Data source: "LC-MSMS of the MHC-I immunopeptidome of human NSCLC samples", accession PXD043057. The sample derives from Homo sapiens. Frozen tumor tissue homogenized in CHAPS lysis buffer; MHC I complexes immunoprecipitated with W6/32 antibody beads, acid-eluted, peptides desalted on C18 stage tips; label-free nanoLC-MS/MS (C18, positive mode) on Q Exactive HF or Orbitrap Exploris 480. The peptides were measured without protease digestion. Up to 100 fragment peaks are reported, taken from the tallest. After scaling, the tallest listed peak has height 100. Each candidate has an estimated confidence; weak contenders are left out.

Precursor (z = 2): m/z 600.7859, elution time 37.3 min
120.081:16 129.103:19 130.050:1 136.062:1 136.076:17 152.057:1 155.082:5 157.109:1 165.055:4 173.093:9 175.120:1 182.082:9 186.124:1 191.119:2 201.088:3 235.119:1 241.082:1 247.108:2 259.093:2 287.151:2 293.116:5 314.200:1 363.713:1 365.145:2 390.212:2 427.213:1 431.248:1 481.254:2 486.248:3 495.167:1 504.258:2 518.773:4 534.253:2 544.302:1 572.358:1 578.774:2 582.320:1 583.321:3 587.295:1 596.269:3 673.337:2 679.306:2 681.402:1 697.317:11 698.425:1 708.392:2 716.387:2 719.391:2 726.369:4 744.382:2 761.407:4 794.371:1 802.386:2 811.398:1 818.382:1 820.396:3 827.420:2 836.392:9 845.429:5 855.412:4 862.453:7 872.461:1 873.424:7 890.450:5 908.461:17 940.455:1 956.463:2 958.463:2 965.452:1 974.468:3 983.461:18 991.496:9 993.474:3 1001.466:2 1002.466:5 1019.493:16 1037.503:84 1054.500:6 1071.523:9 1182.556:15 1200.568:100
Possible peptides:
- EAFRTREEY (0.99)
Elemental formula: C52H77N15O18 | Calculated monoisotopic mass: 1199.5571 Da | Precursor mass error: +0.1 ppm | Explained intensity: 55% | Protein: Tyrosine-protein kinase BAZ1B (BAZ1B, Q9UIG0) | Protein's organism: Homo sapiens | Order taken from the database: none
Assigned peaks:
mz,ion
182.082,y1
596.269,y4
697.317,y5
427.213,y6^2+
1071.523,y8
201.088,b2
504.258,b4
761.407,b6
890.450,b7
1019.493,b8
293.116,y2-18
679.306,y5-18
836.392,y6-17
983.461,y7-17
1054.500,y8-17
486.248,b4-18
587.295,b5-18
744.382,b6-17
873.424,b7-17
1002.466,b8-17
173.093,a2
862.453,a7
991.496,a8
1200.568,p
120.081,immonium F
136.076,immonium Y